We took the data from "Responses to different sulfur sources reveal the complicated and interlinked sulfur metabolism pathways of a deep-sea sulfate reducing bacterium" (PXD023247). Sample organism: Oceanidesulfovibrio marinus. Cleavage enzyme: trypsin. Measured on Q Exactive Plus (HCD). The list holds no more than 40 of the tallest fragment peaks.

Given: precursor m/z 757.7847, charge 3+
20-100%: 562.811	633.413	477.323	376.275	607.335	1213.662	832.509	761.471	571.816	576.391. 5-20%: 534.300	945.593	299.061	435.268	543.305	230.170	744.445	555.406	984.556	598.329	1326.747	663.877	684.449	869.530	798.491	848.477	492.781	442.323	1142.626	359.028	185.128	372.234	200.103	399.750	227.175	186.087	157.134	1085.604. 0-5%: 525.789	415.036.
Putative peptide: [TMT6plex]-VILENADTGAILAQGVTK[TMT6plex] (confidence 99%)
Modified residues: a TMT 6/10/11-plex tag on the N-terminus and a TMT 6/10/11-plex tag on K18
Chemical formula: C95[13C]8H177N23[15N]2O31
Precursor error: +3.1 ppm
Share of listed intensity explained: 63%
Bond coverage: 16 of 17
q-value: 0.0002
Precursor neutral mass: 2270.332 Da
Order not fixed by the main ion series: V1-I2
Peaks accounted for: 157.134 (int(AI-CO)), 185.128 (int(AI)), 186.087 (int(NA)), 200.103 (int(AQ)), 227.175 (int(IL)), 230.170 (tag ion), 372.234 (y5-H2O²⁺), 376.275 (y1), 442.323 (b2), 477.323 (y2), 555.406 (b3), 576.391 (y3), 633.413 (y4), 684.449 (b4), 744.445 (y5-NH3), 761.471 (y5), 798.491 (b5), 832.509 (y6), 869.530 (b6), 945.593 (y7), 984.556 (b7), 1085.604 (b8), 1142.626 (b9), 1213.662 (b10), 1326.747 (b11)